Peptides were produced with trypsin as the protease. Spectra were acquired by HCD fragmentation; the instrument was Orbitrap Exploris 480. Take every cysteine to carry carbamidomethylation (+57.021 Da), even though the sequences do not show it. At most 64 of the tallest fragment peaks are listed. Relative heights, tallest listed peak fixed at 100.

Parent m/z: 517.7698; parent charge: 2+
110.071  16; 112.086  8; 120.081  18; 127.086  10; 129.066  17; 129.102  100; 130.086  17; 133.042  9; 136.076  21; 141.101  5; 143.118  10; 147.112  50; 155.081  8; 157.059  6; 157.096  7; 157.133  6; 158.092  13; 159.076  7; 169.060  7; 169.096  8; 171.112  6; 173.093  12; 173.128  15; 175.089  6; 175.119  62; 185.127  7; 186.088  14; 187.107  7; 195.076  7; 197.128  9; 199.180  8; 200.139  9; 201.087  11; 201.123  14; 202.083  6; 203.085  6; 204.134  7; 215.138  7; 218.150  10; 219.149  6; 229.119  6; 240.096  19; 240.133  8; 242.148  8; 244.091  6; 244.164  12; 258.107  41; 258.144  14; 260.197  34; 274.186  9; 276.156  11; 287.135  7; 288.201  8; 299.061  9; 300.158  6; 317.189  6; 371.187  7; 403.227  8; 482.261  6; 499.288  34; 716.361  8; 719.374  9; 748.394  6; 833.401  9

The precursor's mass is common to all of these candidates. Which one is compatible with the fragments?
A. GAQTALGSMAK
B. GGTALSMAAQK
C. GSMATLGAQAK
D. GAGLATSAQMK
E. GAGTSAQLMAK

E; GAGTSAQLMAK. Matched fragment ions of the b and y series: 3 for A, 3 for B, 2 for C, 3 for D and 5 for E.

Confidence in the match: secure
Ions assigned: 129.066 [b2]; 129.102 [y1-H2O]; 130.086 [y1-NH3]; 147.112 [y1]; 158.092 [a3]; 186.088 [b3]; 200.139 [y2-H2O]; 201.123 [y2-NH3]; 218.150 [y2]; 287.135 [b4]